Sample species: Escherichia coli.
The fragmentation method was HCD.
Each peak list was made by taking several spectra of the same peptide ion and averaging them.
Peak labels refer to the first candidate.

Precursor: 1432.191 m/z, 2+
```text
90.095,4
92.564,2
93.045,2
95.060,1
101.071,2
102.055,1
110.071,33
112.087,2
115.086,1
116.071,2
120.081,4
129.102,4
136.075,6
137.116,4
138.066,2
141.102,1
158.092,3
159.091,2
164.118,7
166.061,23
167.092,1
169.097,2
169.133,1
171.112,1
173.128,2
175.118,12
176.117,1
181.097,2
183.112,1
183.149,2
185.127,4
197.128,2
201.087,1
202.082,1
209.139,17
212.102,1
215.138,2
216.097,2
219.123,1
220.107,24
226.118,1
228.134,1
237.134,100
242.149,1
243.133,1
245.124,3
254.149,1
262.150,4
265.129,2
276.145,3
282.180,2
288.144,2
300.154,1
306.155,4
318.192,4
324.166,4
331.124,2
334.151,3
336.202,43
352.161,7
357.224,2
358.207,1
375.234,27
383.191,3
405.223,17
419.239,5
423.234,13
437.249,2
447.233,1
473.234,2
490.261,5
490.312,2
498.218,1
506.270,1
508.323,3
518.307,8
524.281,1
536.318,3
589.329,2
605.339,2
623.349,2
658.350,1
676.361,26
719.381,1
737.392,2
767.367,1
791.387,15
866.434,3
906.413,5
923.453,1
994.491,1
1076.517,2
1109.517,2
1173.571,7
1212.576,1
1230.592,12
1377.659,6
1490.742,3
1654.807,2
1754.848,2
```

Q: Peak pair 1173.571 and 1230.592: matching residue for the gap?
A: Delta = 57.021; match: glycine (G) (residue mass 57.021).

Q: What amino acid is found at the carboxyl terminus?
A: R (arginine).

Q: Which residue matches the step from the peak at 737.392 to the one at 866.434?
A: The gap comes to 129.042. The residue that fits is glutamate (E), residue mass 129.043.

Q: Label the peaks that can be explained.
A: 175.12 (y1 +R); 262.15 (y2 +S); 375.23 (y3 +L); 490.26 (y4 +D); 589.33 (y5 +V); 676.36 (y6 +S); 791.39 (y7 +D); 906.41 (y8 +D); 1076.52 (y10 +GI); 1173.57 (y11 +P); 1230.59 (y12 +G); 1377.66 (y13 +F); 1490.74 (y14 +L); 1754.85 (y16 +TY); 237.13 (b2 +VH); 336.20 (b3 +V); 423.23 (b4 +S); 536.32 (b5 +I); 623.35 (b6 +S); 737.39 (b7 +N); 866.43 (b8 +E); 923.45 (b9 +G); 994.49 (b10 +A); 1109.52 (b11 +D); 158.09 (y1-NH3); 245.12 (y2-NH3); 357.22 (y3-H2O); 358.21 (y3-NH3); 473.23 (y4-NH3); 658.35 (y6-H2O); 1212.58 (y12-H2O); 219.12 (b2-H2O); 318.19 (b3-H2O); 405.22 (b4-H2O); 518.31 (b5-H2O); 605.34 (b6-H2O); 719.38 (b7-H2O); 209.14 (a2); 508.32 (a5); 171.11 (internal GI); 202.08 (internal SN); 212.10 (internal GPG); 306.16 (internal HVS-H2O); 324.17 (internal HVS); 331.12 (internal SNE); 383.19 (internal PGID); 437.25 (internal HVSI); 498.22 (internal PGIDD); 102.06 (immonium E); 110.07 (immonium H); 112.09 (immonium R-NH3); 120.08 (immonium F); 136.08 (immonium Y)

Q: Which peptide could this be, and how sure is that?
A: VHVSISNEGADTYLFGPGIDDSVDLSR
Est. probability: 0.99

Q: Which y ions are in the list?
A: y1, y2, y3, y4, y5, y6, y7, y8, y10, y11, y12, y13, y14 and y16.

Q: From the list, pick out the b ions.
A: b2, b3, b4, b5, b6, b7, b8, b9, b10 and b11.

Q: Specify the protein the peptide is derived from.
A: Inhibitor of g-type lysozyme (pliG, P76002), residues 62 to 88.